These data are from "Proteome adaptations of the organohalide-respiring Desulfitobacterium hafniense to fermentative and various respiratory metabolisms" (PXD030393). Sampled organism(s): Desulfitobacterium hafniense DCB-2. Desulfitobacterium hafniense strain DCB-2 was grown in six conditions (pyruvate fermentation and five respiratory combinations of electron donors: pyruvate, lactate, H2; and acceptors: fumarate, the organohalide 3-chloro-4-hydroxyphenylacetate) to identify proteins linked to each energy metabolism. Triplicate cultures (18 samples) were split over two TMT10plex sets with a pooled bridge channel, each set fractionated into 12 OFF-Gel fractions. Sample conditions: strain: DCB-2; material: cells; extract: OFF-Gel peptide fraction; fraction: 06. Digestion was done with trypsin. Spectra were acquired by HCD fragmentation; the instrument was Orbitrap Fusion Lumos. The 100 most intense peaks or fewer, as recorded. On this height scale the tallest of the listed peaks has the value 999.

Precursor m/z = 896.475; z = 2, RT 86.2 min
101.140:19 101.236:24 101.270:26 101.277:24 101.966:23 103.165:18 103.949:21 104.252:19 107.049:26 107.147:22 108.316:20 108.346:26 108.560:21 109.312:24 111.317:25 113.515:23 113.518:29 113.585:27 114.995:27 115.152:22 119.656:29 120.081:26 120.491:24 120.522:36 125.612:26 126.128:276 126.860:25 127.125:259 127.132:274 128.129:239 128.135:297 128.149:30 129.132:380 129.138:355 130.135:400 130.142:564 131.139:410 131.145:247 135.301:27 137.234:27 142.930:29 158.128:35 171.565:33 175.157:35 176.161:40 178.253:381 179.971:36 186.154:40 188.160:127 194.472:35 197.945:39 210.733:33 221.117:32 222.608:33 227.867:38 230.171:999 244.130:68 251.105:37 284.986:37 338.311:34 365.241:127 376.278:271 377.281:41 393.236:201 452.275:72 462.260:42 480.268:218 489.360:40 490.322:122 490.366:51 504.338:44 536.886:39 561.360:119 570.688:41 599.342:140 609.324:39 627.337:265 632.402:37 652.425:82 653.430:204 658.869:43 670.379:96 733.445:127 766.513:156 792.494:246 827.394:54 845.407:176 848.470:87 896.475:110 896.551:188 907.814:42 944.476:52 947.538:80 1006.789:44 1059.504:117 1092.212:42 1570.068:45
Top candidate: (tmt)-YSFW(diox)VDTAANK(tmt) (prob. 0.90)
Chemical formula: C77[13C]8H124N16[15N]2O24
Calculated monoisotopic mass: 1790.9245 Da
Matched intensity: 70%
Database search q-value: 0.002
Observed mass: 1790.935 Da
Residues whose order the peaks leave open: none
Ions assigned: imm. F 120.081, reporter 126.128, reporter 127.125, reporter 127.132, reporter 128.129, reporter 128.135, reporter 129.132, reporter 129.138, reporter 130.135, reporter 130.142, reporter 131.139, reporter 131.145, whole tag 230.171, internal TAA 244.130, a1 365.241, y1 376.278, y1 13C 377.281, b1 393.236, a2 452.275, b2-H2O 462.260, b2 480.268, y2 490.322, y3 561.360, a3 599.342, b3-H2O 609.324, b3 627.337, y4 632.402, y5 733.445, b4-H2O 827.394, b4 845.407, y6 848.470, parent++ 896.475, b5 944.476, y7 947.538, b6 1059.504